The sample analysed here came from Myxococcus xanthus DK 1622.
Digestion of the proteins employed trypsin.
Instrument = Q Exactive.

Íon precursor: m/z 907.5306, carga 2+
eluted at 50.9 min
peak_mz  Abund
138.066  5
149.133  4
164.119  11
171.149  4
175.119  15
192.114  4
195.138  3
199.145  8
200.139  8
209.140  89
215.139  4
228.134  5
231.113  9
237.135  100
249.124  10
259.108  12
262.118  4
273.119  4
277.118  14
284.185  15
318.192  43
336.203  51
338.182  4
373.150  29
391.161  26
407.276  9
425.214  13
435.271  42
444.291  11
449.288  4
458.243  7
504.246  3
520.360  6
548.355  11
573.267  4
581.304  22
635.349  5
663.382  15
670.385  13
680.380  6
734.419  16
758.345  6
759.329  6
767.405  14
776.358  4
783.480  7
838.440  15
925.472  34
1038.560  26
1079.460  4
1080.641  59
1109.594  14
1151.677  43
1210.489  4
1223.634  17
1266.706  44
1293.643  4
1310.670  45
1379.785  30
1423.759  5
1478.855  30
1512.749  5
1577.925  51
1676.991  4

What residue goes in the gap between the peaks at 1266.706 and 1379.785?
Subtraction gives 113.079, which matches the residue mass of leucine or isoleucine (L/I) (113.084).

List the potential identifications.
HVVVIDAPTVLPEGVLR
Probability: 99%
Competing matches: nothing close

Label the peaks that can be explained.
| m/z | ion |
|---|---|
| 175.12 | y1 |
| 444.29 | y4 |
| 670.39 | y6 |
| 1080.64 | y10 |
| 1151.68 | y11 |
| 1266.71 | y12 |
| 1379.79 | y13 |
| 1478.86 | y14 |
| 1577.93 | y15 |
| 1676.99 | y16 |
| 237.14 | b2 |
| 336.20 | b3 |
| 435.27 | b4 |
| 548.36 | b5 |
| 663.38 | b6 |
| 734.42 | b7 |
| 318.19 | b3-H2O |
| 209.14 | a2 |
| 407.28 | a4 |
| 520.36 | a5 |
| 171.15 | int VV-CO |
| 199.15 | int VV |
Likely interfering peptide: EFNISNALSASVGVSYR (2+), giving b2 277.12, y2 338.18, b3 391.16, y3 425.21, b4 504.25, y5 581.30, y7 767.41, b7 776.36, y8 838.44, y9 925.47, y10 1038.56, y11 1109.59, y12 1223.63, y13 1310.67, y14 1423.76